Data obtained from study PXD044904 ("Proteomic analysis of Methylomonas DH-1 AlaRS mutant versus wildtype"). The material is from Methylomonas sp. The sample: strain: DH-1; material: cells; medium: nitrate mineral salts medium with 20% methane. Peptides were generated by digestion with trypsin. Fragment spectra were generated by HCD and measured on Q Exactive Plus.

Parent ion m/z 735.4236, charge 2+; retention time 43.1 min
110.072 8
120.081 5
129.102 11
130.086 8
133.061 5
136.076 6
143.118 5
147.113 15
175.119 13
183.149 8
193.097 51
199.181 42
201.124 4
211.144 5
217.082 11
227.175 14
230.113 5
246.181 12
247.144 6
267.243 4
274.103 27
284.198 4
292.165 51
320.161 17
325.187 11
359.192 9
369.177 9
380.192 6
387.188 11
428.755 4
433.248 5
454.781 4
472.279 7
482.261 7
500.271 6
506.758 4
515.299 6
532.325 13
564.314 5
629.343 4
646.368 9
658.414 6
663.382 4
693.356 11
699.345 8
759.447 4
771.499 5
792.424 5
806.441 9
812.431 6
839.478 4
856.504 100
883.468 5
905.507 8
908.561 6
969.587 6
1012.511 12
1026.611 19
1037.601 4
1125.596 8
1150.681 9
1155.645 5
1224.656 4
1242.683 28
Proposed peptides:
1. (cam)-YVLEHLAELVVK 65%
Fragment matches:
Imm-H 110.072
y1-H2O 129.102
y1-NH3 130.086
Imm-Y 136.076
y1 147.113
a1 193.097
y2 246.181
a2 292.165
b2 320.161
internal LEH 380.192
b3 433.248
y8²⁺ 454.781
b8²⁺ 506.758
y6 658.414
b5 699.345
y7 771.499
b6 812.431
b7 883.468
y8 908.561
b8 1012.511
y9 1037.601
b9 1125.596
y10 1150.681
b10 1224.656